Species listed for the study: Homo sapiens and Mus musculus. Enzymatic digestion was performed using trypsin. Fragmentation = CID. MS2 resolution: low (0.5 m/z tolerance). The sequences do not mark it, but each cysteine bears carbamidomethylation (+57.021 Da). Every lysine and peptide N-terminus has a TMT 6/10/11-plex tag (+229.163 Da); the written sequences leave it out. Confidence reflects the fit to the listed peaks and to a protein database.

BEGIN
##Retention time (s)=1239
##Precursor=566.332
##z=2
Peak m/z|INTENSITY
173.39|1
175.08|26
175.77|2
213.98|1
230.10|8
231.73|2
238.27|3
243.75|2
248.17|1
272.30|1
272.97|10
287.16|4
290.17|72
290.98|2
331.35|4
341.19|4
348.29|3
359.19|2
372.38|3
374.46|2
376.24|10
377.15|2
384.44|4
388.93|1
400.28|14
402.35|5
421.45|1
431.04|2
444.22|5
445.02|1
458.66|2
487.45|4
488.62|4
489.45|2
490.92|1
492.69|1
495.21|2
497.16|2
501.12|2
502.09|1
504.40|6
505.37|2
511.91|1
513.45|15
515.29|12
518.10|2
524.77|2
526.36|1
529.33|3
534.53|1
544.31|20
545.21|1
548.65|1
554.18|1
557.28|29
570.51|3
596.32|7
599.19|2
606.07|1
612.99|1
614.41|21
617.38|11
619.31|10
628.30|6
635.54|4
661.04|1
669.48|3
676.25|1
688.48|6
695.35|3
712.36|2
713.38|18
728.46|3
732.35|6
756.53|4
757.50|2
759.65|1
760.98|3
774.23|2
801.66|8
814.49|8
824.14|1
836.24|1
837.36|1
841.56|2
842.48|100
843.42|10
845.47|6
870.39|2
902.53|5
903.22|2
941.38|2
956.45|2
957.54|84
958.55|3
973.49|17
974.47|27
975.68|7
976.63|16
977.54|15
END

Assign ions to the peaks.
y1 +R (175.08); y2 +D (290.17); y5 +TVE (619.31); y6 +L (732.35); y7 +L (845.47); b1 +G (287.16); b2 +L (400.28); b3 +L (513.45); b4 +T (614.41); b5 +V (713.38); b6 +E (842.48); b7 +D (957.54); b4-H2O (596.32); a6 (814.49); precursor-H2O²⁺ (557.28); b6 iso1 (843.42); b7 iso1 (958.55)

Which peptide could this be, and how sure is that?
GLLTVEDR
Confidence: high
Competing matches: none in contention